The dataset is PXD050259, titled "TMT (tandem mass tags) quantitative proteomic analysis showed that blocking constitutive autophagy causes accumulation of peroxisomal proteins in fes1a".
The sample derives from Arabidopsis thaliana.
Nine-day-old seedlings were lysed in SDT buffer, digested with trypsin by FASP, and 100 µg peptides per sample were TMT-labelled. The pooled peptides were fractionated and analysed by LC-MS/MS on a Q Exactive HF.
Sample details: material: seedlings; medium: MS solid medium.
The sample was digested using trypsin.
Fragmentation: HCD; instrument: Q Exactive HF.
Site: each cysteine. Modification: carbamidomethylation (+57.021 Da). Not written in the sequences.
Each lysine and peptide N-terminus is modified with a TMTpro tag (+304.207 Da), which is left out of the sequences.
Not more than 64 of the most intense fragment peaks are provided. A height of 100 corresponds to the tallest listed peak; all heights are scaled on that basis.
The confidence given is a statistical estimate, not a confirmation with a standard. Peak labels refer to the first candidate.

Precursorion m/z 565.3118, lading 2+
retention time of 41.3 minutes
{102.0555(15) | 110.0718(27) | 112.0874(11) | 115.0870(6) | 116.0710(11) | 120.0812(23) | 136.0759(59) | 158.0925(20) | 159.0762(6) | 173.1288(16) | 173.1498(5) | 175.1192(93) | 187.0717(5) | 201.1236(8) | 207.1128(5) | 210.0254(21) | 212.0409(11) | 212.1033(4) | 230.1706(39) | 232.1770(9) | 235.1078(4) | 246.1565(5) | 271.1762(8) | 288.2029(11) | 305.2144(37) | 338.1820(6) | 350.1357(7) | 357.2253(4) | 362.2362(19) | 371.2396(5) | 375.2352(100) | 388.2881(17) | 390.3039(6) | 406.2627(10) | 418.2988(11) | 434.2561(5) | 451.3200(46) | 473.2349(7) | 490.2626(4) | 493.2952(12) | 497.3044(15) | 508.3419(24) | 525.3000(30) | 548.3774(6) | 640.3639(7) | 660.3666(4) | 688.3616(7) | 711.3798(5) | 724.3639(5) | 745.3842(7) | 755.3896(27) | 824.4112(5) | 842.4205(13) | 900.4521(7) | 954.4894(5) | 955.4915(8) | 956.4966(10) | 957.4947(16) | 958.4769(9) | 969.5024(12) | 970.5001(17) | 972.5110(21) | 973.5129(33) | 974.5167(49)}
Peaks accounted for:
| m/z | ion |
|---|---|
| 112.0874 | imm R-NH3 |
| 120.0812 | imm F |
| 158.0925 | y1-NH3 |
| 175.1192 | y1 |
| 271.1762 | y2-NH3 |
| 288.2029 | y2 |
| 305.2144 | whole tag |
| 350.1357 | internal SFN(+0.98) |
| 357.2253 | y3-H2O |
| 375.2352 | y3 |
| 406.2627 | b1 |
| 473.2349 | y4-NH3 |
| 490.2626 | y4 |
| 493.2952 | b2 |
| 640.3639 | b3 |
| 724.3639 | y6 |
| 755.3896 | b4 |
| 824.4112 | b5-H2O |
| 842.4205 | b5 |
Best hit: TSFN(+0.98)SIR
Posterior probability: 99%
Precursor error: -0.8 ppm
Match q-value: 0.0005
Observed mass: 1128.609 Da